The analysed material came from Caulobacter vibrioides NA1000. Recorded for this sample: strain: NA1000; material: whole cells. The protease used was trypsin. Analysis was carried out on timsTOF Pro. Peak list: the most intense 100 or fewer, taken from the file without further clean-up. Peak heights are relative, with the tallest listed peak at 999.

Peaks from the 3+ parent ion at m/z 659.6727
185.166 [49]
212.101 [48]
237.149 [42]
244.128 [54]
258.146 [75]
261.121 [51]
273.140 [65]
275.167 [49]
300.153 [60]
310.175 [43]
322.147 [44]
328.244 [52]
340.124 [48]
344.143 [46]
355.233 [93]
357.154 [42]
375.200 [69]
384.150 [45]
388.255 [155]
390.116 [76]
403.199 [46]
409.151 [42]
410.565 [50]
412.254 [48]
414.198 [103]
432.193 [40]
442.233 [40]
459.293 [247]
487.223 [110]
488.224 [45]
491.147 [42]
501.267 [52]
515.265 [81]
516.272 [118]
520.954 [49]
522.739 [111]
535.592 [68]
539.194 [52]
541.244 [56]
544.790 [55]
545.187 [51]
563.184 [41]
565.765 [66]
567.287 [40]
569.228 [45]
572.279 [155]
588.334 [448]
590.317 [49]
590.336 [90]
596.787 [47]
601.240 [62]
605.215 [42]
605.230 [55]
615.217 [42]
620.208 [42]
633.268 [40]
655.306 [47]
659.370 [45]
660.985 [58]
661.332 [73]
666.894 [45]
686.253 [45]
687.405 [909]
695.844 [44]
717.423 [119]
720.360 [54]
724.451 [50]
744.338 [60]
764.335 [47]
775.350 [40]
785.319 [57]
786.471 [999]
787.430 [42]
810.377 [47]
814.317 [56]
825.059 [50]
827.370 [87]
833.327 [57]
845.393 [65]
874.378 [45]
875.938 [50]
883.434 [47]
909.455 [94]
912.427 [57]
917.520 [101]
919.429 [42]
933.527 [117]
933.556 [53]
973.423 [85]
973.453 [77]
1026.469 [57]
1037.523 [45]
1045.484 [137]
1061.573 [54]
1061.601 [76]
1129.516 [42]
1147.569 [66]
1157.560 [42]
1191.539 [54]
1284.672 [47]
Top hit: VIAAC(cam)GN(deam)GTAGAFVVEALQK, probability 95%
Modified residues: carbamidomethylation on C5 and deamidation on N7
Elemental formula: C86H141N23O28S
Calculated monoisotopic mass: 1976.0037 Da
Precursor mass error: -3.8 ppm
Bonds covered: 14 of 19
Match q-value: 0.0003
Species: Caulobacter vibrioides
Neutral mass: 1975.996 Da
Order not fixed by the main ion series: V1-A4, N7-G8, Q19-K20
Ions assigned:
y2 +QK 275.17
y3 +L 388.26
y4 +A 459.29
y5 +E 588.33
y6 +V 687.41
y7 +V 786.47
y8 +F 933.53
y10 +GA 1061.60
b4 355.23
b5 +C(cam) 515.27
b6 +G 572.28
b8 +N(deam)G 744.34
b9 +T 845.39
b11 +AG 973.45
b13 +AF 1191.54
y2-NH3 258.15
b9-H2O 827.37
b12-H2O 1026.47
a2 185.17
internal VEA 300.15
internal GAFV 375.20
internal EALQ 442.23